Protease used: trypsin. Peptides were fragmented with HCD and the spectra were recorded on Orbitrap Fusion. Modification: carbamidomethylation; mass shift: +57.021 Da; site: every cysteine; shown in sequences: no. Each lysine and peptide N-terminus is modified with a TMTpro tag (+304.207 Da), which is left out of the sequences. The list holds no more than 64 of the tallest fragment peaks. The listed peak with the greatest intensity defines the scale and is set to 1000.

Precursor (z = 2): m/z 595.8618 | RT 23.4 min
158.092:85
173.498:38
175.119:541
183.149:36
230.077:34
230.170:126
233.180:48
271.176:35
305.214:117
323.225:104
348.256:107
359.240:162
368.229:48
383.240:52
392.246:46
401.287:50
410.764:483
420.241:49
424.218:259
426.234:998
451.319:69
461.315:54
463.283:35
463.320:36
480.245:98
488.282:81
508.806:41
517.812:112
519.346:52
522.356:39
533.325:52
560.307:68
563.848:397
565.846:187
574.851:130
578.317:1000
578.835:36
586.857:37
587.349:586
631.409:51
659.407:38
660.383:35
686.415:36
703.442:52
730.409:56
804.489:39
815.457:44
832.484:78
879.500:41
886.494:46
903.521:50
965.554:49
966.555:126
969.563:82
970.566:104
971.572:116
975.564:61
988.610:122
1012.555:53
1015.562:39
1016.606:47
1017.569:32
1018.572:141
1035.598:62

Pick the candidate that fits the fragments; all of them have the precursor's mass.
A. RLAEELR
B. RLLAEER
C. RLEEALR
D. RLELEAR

Pick C, RLEEALR.

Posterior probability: 0.85
Alternative assignments: RLEEAIR (prob. 0.10)
Peak identities (first sequence): y1-NH3 158.092, y1 175.119, y2-NH3 271.176, cleaved tag 305.214, y3 359.240, b1 461.315, y4 488.282, b6(2+) 508.806, precursor-H2O(2+) 586.857, precursor-NH3(2+) 587.349, b3-NH3 686.415, b3 703.442, y6 730.409, a4 804.489, b4-NH3 815.457, b4 832.484, b5-NH3 886.494, b5 903.521, a6 988.610, b6 1016.606